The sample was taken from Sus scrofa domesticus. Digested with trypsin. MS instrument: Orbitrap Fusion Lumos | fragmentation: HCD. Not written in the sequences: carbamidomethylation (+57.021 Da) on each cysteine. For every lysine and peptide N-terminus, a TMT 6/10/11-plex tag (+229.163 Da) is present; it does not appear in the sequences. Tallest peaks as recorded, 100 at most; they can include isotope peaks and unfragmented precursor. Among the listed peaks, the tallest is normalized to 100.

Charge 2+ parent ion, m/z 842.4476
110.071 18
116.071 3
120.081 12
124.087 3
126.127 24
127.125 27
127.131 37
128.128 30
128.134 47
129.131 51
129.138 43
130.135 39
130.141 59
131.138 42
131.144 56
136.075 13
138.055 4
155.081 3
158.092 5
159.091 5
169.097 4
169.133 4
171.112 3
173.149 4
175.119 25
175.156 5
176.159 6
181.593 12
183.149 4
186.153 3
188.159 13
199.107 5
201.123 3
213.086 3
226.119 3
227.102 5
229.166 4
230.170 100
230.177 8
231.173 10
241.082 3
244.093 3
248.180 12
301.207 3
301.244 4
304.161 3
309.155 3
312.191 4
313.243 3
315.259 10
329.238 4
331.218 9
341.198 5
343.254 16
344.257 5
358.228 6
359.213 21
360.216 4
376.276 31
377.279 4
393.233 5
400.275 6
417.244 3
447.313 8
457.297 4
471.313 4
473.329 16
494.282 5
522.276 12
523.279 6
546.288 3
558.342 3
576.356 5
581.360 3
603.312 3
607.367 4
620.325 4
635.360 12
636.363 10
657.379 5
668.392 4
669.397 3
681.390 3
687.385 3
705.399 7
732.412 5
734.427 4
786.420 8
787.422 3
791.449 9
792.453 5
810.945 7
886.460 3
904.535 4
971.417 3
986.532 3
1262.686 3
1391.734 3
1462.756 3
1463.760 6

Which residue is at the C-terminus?
Arginine [R].

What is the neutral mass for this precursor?
That works out to 1682.881 Da: (m/z − 1.00728) × 2.

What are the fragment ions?
175.119 y1
304.161 y2
417.244 y3
546.288 y4
359.213 b1
522.276 b2
635.360 b3
734.427 b4
791.449 b5
904.535 b6
158.092 y1-NH3
886.460 y8-CH4SO
331.218 a1
494.282 a2
607.367 a3
136.075 imm Y
230.170 intact tag
126.127 reporter ion
127.125 reporter ion
127.131 reporter ion
128.128 reporter ion
128.134 reporter ion
129.131 reporter ion
129.138 reporter ion
130.135 reporter ion
130.141 reporter ion
131.138 reporter ion
131.144 reporter ion
231.173 intact tag+i
360.216 b1+i
523.279 b2+i
636.363 b3+i
792.453 b5+i

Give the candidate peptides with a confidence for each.
  EYIVGLSM[+15.9949]EIER (prob. 99%)

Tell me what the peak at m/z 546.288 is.
The annotation at m/z 546.288 is y4, which stands for the last 4 residues (EIER), charge 1+.

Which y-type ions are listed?
y1, y2, y3 and y4.

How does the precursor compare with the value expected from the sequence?
By calculation the m/z is 842.4449, which means an error of +3.2 ppm.

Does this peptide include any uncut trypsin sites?
No, none.